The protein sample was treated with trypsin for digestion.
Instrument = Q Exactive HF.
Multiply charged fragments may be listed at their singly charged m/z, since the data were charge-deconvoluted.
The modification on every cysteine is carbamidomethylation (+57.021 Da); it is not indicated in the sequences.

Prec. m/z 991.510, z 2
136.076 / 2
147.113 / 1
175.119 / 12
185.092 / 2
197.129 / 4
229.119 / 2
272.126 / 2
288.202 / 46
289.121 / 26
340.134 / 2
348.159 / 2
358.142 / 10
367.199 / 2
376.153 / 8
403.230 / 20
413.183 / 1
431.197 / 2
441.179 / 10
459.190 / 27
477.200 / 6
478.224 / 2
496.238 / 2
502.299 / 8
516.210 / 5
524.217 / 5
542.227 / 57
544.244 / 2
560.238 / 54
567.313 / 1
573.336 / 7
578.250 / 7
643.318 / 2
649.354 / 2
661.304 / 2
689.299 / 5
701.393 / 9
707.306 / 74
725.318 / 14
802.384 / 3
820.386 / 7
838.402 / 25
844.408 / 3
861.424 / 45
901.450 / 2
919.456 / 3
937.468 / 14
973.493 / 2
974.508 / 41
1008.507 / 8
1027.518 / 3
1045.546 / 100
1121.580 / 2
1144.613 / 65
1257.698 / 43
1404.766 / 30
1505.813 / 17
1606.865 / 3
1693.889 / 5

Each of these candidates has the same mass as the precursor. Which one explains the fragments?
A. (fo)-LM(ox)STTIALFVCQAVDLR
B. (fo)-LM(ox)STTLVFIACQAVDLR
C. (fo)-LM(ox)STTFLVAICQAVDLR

C

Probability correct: 0.90
Ion assignments:
  175.119 y1
  229.119 int(DL)
  288.202 y2
  289.121 b2
  348.159 a3
  358.142 b3-H2O
  376.153 b3
  403.230 y3
  459.190 b4-H2O
  477.200 b4
  502.299 y4
  560.238 b5-H2O
  573.336 y5
  578.250 b5
  701.393 y6
  707.306 b6-H2O
  725.318 b6
  820.386 b7-H2O
  838.402 b7
  861.424 y7
  919.456 b8-H2O
  937.468 b8
  974.508 y8
  1008.507 b9
  1045.546 y9
  1121.580 b10
  1144.613 y10
  1257.698 y11
  1404.766 y12
  1505.813 y13
  1606.865 y14
  1693.889 y15